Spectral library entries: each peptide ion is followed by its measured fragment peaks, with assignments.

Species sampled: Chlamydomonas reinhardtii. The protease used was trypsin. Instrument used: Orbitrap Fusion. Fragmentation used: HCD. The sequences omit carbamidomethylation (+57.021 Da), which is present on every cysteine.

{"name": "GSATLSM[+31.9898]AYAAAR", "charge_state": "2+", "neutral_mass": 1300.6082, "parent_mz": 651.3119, "ms2": {"136.076": [31, "imm(Y)"],"153.066": 29,"173.092": [32, "internal-AT"],"173.478": 30,"173.482": 550,"175.119": [72, "y1+"],"187.144": [42, "internal-TL-CO"],"198.087": [106, "b3-H2O+"],"215.139": [53, "internal-TL"],"230.081": 62,"246.156": [68, "y2+"],"260.123": [29, "internal-SAT"],"271.140": 35,"289.150": [37, "a4+"],"299.134": [158, "b4-H2O+"],"317.145": [141, "b4+"],"317.192": [68, "y3+"],"366.213": 30,"384.223": 59,"386.166": 37,"388.230": [86, "y4+"],"394.208": 34,"412.218": [85, "b5-H2O+"],"430.230": [48, "b5+"],"484.237": [29, "y9-H2O++"],"551.294": [141, "y5+"],"559.824": 30,"610.285": 30,"622.330": [180, "y6+"],"633.802": 31,"642.306": [168, "precursor-H2O++"],"785.361": [214, "y7+"],"855.370": [32, "y8-NH3+"],"872.393": [1000, "y8+"],"985.477": [402, "y9+"],"1054.845": 28,"1071.854": 28,"1086.524": [145, "y10+"],"1157.561": [30, "y11+"],"1178.471": 31}}
Match probability: 0.90

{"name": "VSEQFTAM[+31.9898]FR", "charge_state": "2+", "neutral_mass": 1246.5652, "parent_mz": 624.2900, "ms2": {"120.081": [352, "imm(F)"],"173.483": 1000,"175.119": [112, "y1+"],"185.165": 201,"187.107": [81, "b2+"],"191.118": 428,"201.123": 132,"213.159": 92,"219.113": 96,"221.084": 91,"240.098": 100,"246.156": 109,"276.134": 78,"298.140": [85, "b3-H2O+"],"321.131": 265,"322.187": [103, "y2+"],"457.713": [84, "y7-H2O++"],"468.190": [78, "y3-NH3+"],"485.217": [114, "y3+"],"522.726": [90, "y8-NH3++"],"556.254": [285, "y4+"],"560.304": 113,"578.297": 139,"616.339": 133,"657.302": [335, "y5+"],"708.375": 91,"730.409": 461,"734.414": 122,"751.890": 102,"787.408": 96,"804.371": [572, "y6+"],"804.467": 76,"875.503": 89,"889.436": 202,"915.399": [81, "y7-NH3+"],"932.429": [188, "y7+"],"1036.504": 231,"1059.560": 101,"1061.472": [156, "y8+"],"1149.509": 92}}
Match probability: 0.90